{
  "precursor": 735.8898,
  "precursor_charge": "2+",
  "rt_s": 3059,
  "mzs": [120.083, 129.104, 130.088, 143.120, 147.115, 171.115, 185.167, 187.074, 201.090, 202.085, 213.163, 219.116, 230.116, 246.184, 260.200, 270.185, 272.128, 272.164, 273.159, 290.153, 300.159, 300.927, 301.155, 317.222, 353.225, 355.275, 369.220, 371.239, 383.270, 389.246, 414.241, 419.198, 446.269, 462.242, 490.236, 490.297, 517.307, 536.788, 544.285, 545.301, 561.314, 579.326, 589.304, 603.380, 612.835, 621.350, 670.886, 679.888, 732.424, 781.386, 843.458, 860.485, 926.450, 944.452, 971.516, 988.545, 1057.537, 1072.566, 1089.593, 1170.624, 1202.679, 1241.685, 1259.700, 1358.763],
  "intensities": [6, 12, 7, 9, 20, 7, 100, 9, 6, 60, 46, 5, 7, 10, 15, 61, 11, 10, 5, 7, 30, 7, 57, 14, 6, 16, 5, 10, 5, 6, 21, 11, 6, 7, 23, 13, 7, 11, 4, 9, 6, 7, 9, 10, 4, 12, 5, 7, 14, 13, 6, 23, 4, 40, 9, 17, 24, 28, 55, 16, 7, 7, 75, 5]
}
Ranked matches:
1. SNVLIYSDTSLMK (very strong, 98%)
Modified residues: none | Precursor mass error: +14.6 ppm | Matched intensity: 27% | Bonds covered: 7 of 12 | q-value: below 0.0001 | Protein match: ABC transporter permease (CKN69_12960, A0A2R8A2C4) | Organism: Carnobacterium divergens | Measured neutral mass: 1469.765 Da
Peaks accounted for:
mz,ion
147.12,y1
579.33,y5
781.39,y7
944.45,y8
1057.54,y9
1170.62,y10
202.09,b2
301.16,b3
414.24,b4
129.10,y1-H2O
130.09,y1-NH3
561.31,y5-H2O
273.16,a3

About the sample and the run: Sample conditions: material: bacterial cells; medium: meat simulation medium; time: exponential growth phase. Proteins were subjected to digestion with trypsin. Tandem mass spectra were obtained on Q Exactive HF-X by means of HCD fragmentation.